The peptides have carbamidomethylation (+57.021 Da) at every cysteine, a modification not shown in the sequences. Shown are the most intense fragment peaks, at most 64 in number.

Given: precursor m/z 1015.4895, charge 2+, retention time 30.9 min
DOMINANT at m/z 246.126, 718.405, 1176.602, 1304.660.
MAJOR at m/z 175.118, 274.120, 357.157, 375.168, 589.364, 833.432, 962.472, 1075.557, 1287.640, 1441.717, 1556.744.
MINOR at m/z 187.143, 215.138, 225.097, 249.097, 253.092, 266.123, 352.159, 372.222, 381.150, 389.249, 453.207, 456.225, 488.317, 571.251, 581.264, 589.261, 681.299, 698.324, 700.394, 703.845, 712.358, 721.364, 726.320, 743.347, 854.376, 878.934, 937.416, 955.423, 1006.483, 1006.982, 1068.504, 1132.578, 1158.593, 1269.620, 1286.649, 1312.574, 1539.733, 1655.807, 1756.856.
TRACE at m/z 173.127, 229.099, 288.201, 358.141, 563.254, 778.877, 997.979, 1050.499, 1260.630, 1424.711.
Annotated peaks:
y(10)	1176.602
a(2)	246.126
y(6)	718.405
y(11)	1304.660
y(12)	1441.717
b(3)-H2O	357.157
y(9)	1075.557
b(3)	375.168
y(13)	1556.744
b(2)	274.120
y(11)-NH3	1287.640
y(8)	962.472
y(7)	833.432
y(1)	175.118
y(5)	589.364
b(6)	726.320
y(11)-H2O	1286.649
internal DH	253.092
y(3)	389.249
a(6)	698.324
parent-NH3^2	1006.982
internal HQ	266.123
b(7)	854.376
y(15)	1756.856
y(12)^2	721.364
y(10)-H2O	1158.593
b(5)	589.261
internal DHQ	381.150
b(4)-H2O	456.225
y(15)^2	878.934
y(14)	1655.807
y(4)	488.317
internal DH-CO	225.097
b(5)-H2O	571.251
internal IT	215.138
b(9)	1068.504
b(11)	1312.574
y(6)-H2O	700.394
internal TVDH	453.207
internal IT-CO	187.143
b(8)	955.423
y(3)-NH3	372.222
y(12)-H2O^2	712.358
b(8)-H2O	937.416
internal VDH	352.159
parent-H2O^2	1006.483
y(13)^2	778.877
y(2)	288.201
b(9)-H2O	1050.499
Peptide candidates: {"CITVDHQTLEDETVTIR": "99%"}
PTMs: only the fixed ones
Cleavages seen: 15 of 16
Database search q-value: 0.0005
Organism: Flavobacterium johnsoniae
Neutral mass: 2028.964 Da
Cleavage: one end was not made by the enzyme
Residues the ladder does not order: C1-I2

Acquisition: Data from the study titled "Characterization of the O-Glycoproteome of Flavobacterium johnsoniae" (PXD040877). The sample was prepared from Flavobacterium johnsoniae UW101. Sample conditions: strain: UW101; material: soluble fraction; extract: SDS-PAGE gel bands, trypsin digest. Cleavage enzyme: trypsin. Measured on Orbitrap Fusion Lumos.